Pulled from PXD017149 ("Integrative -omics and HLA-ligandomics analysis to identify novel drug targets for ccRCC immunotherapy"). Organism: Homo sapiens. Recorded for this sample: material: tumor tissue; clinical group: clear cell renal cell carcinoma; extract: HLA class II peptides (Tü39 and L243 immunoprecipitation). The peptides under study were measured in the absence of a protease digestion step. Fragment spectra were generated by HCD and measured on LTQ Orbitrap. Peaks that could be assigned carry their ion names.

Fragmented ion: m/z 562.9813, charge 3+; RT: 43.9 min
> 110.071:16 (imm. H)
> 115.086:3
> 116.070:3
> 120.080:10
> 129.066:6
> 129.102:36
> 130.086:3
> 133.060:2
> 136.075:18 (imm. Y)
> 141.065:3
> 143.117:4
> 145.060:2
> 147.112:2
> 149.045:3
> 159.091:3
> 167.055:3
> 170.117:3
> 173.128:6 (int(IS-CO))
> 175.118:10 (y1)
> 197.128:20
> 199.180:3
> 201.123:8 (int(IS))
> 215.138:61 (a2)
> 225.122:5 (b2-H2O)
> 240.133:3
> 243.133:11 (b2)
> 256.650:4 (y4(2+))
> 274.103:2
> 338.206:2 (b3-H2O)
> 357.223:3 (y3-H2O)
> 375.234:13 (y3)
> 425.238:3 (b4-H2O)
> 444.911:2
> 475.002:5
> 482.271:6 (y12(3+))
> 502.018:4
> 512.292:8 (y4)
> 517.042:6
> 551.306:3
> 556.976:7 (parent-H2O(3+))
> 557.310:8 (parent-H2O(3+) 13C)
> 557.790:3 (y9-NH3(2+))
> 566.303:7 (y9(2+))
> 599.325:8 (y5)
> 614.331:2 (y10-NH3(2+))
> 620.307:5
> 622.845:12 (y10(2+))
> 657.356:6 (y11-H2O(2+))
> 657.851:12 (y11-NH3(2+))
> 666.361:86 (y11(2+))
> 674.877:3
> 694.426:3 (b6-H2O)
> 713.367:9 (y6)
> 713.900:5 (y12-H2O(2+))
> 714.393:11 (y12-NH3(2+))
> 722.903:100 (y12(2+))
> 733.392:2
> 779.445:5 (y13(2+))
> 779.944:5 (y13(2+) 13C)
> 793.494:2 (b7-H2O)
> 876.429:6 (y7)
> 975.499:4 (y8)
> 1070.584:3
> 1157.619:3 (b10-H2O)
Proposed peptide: EIISIRVYNSHSLR (near certain, 99%)
Molecular formula: C74H123N23O22 | Monoisotopic mass: 1685.9213 Da | Precursor error: +0.5 ppm | Cleavages seen: 12 of 13 | Neutral mass: 1685.922 Da | Order taken from the database: S12-L13